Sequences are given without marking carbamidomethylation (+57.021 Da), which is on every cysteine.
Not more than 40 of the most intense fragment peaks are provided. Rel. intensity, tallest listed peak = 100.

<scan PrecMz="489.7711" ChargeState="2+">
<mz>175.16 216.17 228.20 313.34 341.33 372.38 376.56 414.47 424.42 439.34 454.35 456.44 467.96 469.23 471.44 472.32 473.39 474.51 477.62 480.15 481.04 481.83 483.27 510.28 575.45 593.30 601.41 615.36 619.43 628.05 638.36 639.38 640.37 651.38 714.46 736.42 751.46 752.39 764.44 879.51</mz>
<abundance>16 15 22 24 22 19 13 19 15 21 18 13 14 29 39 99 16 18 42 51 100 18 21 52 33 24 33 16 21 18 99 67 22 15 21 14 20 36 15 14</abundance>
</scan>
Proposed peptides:
1) VGAIQATYR (0.99)
Mods: none; Calculated mass: 977.5294 Da; Mass error: -1.8 ppm; Share of listed intensity explained: 33%; Bonds covered: 6 of 8; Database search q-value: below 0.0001; Order taken from the database: G2-A3, T7-Y8
Peak labels: 175.16 y1 +R, 439.34 y3 +TY, 510.28 y4 +A, 638.36 y5 +Q, 751.46 y6 +I, 879.51 y8 +GA, 228.20 b3 +VGA, 341.33 b4 +I, 469.23 b5 +Q, 481.04 p-H2O++

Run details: Taxon: Magallana gigas. Sample conditions: material: gill mitochondria; extract: phosphoprotein-enriched mitochondrial proteins. The enzyme used for digestion was trypsin. The fragment scans are low resolution (about ±0.5 m/z).